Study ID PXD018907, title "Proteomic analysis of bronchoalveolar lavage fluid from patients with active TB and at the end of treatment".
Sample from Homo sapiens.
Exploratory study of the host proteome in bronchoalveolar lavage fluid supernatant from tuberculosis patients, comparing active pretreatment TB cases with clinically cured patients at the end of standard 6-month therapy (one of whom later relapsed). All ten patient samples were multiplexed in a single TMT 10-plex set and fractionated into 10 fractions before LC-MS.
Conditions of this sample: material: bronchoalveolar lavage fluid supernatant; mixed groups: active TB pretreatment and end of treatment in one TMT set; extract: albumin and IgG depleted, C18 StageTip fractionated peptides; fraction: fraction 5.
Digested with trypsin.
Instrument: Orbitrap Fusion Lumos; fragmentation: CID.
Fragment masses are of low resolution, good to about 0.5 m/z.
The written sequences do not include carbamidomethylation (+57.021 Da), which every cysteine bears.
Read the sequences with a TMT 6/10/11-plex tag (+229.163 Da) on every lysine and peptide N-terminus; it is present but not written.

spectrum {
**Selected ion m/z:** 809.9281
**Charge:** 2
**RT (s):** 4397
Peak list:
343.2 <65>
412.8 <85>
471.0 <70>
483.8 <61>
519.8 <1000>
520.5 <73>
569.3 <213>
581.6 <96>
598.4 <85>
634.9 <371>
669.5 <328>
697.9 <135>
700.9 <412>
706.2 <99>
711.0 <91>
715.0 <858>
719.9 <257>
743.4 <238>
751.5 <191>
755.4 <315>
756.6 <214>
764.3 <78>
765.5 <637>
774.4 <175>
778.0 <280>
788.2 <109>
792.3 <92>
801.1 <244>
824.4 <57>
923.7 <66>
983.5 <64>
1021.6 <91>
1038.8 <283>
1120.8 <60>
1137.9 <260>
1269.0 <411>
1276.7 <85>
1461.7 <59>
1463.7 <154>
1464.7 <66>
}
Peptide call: LVRPEVDVMCTA
Conf.: 99%
Formula: C66[13C]4H120N17[15N]O21S2
Calculated monoisotopic mass: 1617.8421 Da
Error: -0.3 ppm
Explained intensity: 37%
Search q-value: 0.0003
From protein: Albumin (ALB, P02768)
Protein's organism: Homo sapiens
Cleavage: one end was not made by the enzyme
Annotation: b_10++ 715.0 | b_11++ 765.5 | b_9 1269.0 | b_7 1038.8 | b_8 1137.9 | precursor-H2O++ 801.1 | b_10-H2O++ 706.2 | b_3-NH3 581.6 | y_9 1021.6 | y_11 1276.7 | b_6 923.7 | b_8-NH3 1120.8